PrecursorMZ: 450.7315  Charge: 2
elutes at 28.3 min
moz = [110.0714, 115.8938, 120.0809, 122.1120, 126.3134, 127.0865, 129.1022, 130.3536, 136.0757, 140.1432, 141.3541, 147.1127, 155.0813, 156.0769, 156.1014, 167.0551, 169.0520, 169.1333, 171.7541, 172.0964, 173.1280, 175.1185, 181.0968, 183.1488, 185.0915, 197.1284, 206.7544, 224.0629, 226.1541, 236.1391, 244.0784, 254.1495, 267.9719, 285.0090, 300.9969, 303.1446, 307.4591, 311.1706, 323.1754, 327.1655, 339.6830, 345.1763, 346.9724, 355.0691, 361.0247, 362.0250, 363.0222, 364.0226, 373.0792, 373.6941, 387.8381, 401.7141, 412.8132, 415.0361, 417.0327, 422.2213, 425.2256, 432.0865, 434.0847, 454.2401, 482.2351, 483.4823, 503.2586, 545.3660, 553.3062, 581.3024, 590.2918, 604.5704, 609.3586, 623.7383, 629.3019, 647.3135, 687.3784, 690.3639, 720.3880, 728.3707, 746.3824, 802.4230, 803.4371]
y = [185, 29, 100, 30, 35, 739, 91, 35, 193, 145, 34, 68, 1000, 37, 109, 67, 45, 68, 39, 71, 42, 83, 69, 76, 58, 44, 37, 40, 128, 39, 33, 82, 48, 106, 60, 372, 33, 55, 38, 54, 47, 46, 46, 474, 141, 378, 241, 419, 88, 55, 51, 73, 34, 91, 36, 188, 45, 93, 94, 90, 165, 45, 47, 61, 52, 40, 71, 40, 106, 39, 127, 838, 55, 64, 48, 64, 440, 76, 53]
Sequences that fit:
#1 GPVGSK(lac)HF	probable
Formula: C41H61N11O12
Theoretical neutral mass: 899.4501 Da
Precursor mass error: -1.9 ppm
Explained intensity: 50%
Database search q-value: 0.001
Protein match: ATP synthase subunit beta (LOC113218387, A0A6J1TNW4)
Neutral mass: 899.448 Da
Peptide ends: one end was not made by the enzyme
Fragment assignments: immonium H = 110.0714 | immonium F = 120.0809 | a(2) = 127.0865 | b(2) = 155.0813 | int(PV-CO) = 169.1333 | int(PV) = 197.1284 | a(3) = 226.1541 | b(3)-H2O = 236.1391 | b(3) = 254.1495 | y(2) = 303.1446 | b(4) = 311.1706 | int(GSK(lac)-H2O) = 327.1655 | int(GSK(lac)) = 345.1763 | y(6)++ = 373.6941 | y(7)++ = 422.2213 | int(GSK(lac)H) = 482.2351 | y(3) = 503.2586 | y(4) = 590.2918 | y(5)-H2O = 629.3019 | y(5) = 647.3135 | y(6)-H2O = 728.3707 | y(6) = 746.3824

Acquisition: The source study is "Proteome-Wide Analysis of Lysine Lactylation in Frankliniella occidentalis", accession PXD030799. Organism(s): Frankliniella sp. BIOUG14947-G11. The sample: material: whole insect; extract: anti-lactyllysine immunoaffinity enrichment. Protease for the digest: trypsin. The instrument was Q Exactive HF, and the fragmentation method was HCD.